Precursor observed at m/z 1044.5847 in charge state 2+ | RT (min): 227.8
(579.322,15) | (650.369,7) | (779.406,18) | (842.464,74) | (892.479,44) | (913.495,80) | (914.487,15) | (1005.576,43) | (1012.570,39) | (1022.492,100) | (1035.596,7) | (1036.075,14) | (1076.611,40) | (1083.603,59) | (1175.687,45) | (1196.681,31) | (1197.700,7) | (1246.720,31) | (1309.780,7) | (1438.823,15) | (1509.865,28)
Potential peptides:
1. GLGHTLAELLAVAPAAEVVEK (0.90)
PTMs: none; Precursor mass error: -3.7 ppm; Matched intensity: 83%; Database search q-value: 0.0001; Observed mass: 2087.155 Da
Peaks accounted for:
mz,ion
579.322,b6
650.369,b7
779.406,b8
842.464,y8
892.479,b9
913.495,y9
1005.576,b10
1012.570,y10
1035.596,parent-H2O²⁺
1036.075,parent-NH3²⁺
1076.611,b11
1083.603,y11
1175.687,b12
1196.681,y12
1246.720,b13
1309.780,y13
1438.823,y14
1509.865,y15

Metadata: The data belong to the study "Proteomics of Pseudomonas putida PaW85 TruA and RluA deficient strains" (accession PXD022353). The analysed material came from Pseudomonas putida KT2440. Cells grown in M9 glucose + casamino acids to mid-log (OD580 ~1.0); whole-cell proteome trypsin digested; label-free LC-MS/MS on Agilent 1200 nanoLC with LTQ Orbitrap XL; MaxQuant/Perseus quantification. Digested with trypsin. Which instrument? LTQ Orbitrap XL.